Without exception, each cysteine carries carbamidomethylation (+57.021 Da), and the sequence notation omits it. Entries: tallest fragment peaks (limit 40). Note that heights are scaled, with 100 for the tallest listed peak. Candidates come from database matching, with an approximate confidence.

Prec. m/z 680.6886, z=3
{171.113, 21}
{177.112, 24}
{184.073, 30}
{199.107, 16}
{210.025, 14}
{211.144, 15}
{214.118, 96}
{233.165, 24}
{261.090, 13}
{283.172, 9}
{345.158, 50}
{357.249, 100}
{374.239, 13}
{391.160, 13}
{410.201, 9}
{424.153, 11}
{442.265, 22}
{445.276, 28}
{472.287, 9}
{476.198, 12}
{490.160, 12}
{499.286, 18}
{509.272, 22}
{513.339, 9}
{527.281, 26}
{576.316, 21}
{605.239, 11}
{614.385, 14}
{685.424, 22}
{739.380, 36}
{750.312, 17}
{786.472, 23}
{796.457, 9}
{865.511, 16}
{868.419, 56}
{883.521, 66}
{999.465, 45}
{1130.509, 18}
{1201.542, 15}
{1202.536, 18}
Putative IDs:
#1 IFMDNEFFLPTATGVPLK, 0.90
Chemical formula: C97H146N20O26S
Precursor error: +0.1 ppm
Matched intensity: 36%
Backbone bonds with an ion: 7 of 17
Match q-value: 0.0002
Taxon: Salmo salar
Precursor neutral mass: 2039.044 Da
Order taken from the database: I1-E6, F7-L9, G14-V15, P16-K18
Labelled peaks:
{171.113, 21} (none)
{177.112, 24} (none)
{184.073, 30} (none)
{199.107, 16} (none)
{210.025, 14} (none)
{211.144, 15} (none)
{214.118, 96} (none)
{233.165, 24} (a2)
{261.090, 13} (none)
{283.172, 9} (none)
{345.158, 50} (none)
{357.249, 100} (y3)
{374.239, 13} (none)
{391.160, 13} (int. NEF)
{410.201, 9} (none)
{424.153, 11} (none)
{442.265, 22} (y9(2+))
{445.276, 28} (none)
{472.287, 9} (none)
{476.198, 12} (none)
{490.160, 12} (int. MDNE)
{499.286, 18} (none)
{509.272, 22} (none)
{513.339, 9} (y5)
{527.281, 26} (int. PTATGV)
{576.316, 21} (none)
{605.239, 11} (none)
{614.385, 14} (y6)
{685.424, 22} (y7)
{739.380, 36} (none)
{750.312, 17} (b6)
{786.472, 23} (y8)
{796.457, 9} (none)
{865.511, 16} (y9-H2O)
{868.419, 56} (none)
{883.521, 66} (y9)
{999.465, 45} (none)
{1130.509, 18} (none)
{1201.542, 15} (none)
{1202.536, 18} (none)

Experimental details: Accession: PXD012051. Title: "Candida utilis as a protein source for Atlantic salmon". Species of origin: Salmo salar. The sample: material: blood plasma. The digesting enzyme was trypsin. For these measurements the instrument was Q Exactive.